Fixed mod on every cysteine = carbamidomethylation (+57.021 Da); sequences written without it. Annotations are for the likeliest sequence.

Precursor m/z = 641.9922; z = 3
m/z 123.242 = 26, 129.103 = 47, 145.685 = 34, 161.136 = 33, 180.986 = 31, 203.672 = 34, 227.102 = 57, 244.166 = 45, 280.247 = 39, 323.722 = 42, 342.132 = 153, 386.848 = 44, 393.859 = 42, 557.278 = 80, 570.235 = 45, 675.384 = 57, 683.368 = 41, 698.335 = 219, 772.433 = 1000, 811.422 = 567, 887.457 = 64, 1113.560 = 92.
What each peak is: y1-H2O (129.103), int(PE) (227.102), y2 (244.166), int(PED) (342.132), y10++ (557.278), y6 (675.384), b6 (698.335), y7 (772.433), b7 (811.422), y8 (887.457), y10 (1113.560)
Candidate: KPDDLEIPEDPSTSRPK
How sure: fairly high, 90%
PTMs: none
Calculated monoisotopic mass: 1922.9585 Da
Precursor mass error: -2.0 ppm
Bond coverage: 6 of 16
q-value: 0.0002
Protein: Uncharacterized protein LOC113504087 (LOC113504087, A0A7E5WMS7)
Location: 175-191

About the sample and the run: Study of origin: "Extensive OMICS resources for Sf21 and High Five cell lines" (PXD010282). Species in the dataset: Spodoptera frugiperda and Trichoplusia ni. Sample details: strain: High Five; material: cells; extract: tryptic peptides, high pH reversed-phase prefractionated; method: MaxQuant Andromeda peak list, HCD FTMS. Digestion was done with trypsin. The software merged each recognised isotope cluster into one peak at charge 1.